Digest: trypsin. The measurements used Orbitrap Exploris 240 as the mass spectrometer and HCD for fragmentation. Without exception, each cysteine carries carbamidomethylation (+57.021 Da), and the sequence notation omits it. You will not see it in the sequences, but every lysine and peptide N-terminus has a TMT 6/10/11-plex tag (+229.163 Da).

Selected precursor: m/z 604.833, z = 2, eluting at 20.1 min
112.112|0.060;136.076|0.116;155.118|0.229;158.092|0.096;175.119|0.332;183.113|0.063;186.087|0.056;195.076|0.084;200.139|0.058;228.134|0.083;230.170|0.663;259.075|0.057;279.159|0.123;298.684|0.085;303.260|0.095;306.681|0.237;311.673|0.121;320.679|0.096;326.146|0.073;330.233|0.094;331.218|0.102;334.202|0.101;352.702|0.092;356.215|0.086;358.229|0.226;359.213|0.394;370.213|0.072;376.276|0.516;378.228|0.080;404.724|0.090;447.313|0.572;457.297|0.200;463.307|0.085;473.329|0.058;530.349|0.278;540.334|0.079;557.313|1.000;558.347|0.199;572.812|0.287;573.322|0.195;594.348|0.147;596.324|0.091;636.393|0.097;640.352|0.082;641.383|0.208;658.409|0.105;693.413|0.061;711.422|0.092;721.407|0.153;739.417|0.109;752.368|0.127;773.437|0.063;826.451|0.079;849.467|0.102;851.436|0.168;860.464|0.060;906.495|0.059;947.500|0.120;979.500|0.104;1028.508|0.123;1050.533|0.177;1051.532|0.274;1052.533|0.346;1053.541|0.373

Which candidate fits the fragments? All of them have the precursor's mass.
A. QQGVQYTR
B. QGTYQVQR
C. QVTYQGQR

The answer is C, QVTYQGQR. b and y ions matched to peaks: 3 for A, 4 for B and 9 for C.

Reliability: near certain, 99%
Fragment matches:
m/z 230.170: cleaved tag
m/z 175.119: y1
m/z 530.349: a3
m/z 358.229: b1
m/z 457.297: b2
m/z 558.347: b3
m/z 851.436: y7
m/z 721.407: b4
m/z 752.368: y6
m/z 136.076: imm. Y
m/z 849.467: b5
m/z 158.092: y1-NH3
m/z 330.233: a1
m/z 596.324: parent-NH3++
m/z 540.334: b3-H2O
m/z 693.413: a4
m/z 906.495: b6